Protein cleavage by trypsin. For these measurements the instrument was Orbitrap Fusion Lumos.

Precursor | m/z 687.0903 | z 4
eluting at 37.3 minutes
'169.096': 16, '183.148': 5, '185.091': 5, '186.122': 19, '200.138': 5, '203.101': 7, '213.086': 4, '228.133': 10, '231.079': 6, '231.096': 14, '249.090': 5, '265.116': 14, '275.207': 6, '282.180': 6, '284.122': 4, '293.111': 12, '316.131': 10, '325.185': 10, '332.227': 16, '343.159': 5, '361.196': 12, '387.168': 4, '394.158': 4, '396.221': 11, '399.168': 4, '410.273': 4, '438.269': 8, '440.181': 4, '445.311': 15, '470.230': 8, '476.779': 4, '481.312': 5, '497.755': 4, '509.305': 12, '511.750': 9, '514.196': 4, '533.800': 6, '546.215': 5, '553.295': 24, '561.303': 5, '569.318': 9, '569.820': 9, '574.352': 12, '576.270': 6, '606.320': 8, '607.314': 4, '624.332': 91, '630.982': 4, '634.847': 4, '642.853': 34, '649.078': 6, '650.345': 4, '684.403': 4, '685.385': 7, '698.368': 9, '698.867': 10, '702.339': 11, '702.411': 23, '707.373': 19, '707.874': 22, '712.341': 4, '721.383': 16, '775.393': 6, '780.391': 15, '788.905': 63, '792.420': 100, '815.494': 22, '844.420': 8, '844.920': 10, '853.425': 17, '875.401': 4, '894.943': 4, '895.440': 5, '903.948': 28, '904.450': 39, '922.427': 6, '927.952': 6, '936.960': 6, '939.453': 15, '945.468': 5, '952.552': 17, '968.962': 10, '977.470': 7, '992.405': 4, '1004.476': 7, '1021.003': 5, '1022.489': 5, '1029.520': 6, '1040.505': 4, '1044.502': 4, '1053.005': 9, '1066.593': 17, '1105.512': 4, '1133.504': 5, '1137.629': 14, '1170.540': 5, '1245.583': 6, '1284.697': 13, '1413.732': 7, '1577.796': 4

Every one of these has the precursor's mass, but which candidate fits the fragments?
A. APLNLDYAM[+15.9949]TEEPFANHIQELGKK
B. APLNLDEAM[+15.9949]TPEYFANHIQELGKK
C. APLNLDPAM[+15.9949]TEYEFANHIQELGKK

C
Matched b and y ions stand at 20 for A, 21 for B and 29 for C.

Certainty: 0.95
Peak identities:
  275.21 y2
  332.23 y3
  445.31 y4
  574.35 y5
  702.41 y6
  815.49 y7
  952.55 y8
  476.78 y8++
  1066.59 y9
  533.80 y9++
  1137.63 y10
  569.32 y10++
  1284.70 y11
  642.85 y11++
  1413.73 y12
  707.37 y12++
  788.91 y13++
  853.43 y14++
  903.95 y15++
  977.47 y16++
  169.10 b2
  282.18 b3
  396.22 b4
  509.31 b5
  624.33 b6
  721.38 b7
  792.42 b8
  939.45 b9
  1040.51 b10
  684.40 y6-H2O
  685.39 y6-NH3
  698.37 y12-H2O++
  698.87 y12-NH3++
  780.39 y13-NH3++
  844.42 y14-H2O++
  844.92 y14-NH3++
  894.94 y15-H2O++
  895.44 y15-NH3++
  945.47 y16-CH4SO++
  968.96 y16-NH3++
  1004.48 y17-NH3++
  1053.01 y18-NH3++
  606.32 b6-H2O
  775.39 b8-NH3
  922.43 b9-NH3
  481.31 a5
  185.09 internal DP-CO
  186.12 internal GK
  200.14 internal LN-CO
  203.10 internal TE-CO
  213.09 internal DP
  228.13 internal LN
  231.08 internal M[+15.9949]T-H2O
  231.10 internal TE
  249.09 internal M[+15.9949]T
  265.12 internal EY-CO
  284.12 internal DPA
  293.11 internal EY
  316.13 internal PAM[+15.9949]
  325.19 internal PLN
  343.16 internal NLD
  394.16 internal TEY
  438.27 internal PLNL
  440.18 internal YEF
  553.30 internal PLNLD
  650.35 internal PLNLDP
  569.82 y10++ isotope
  707.87 y12++ isotope
  904.45 y15++ isotope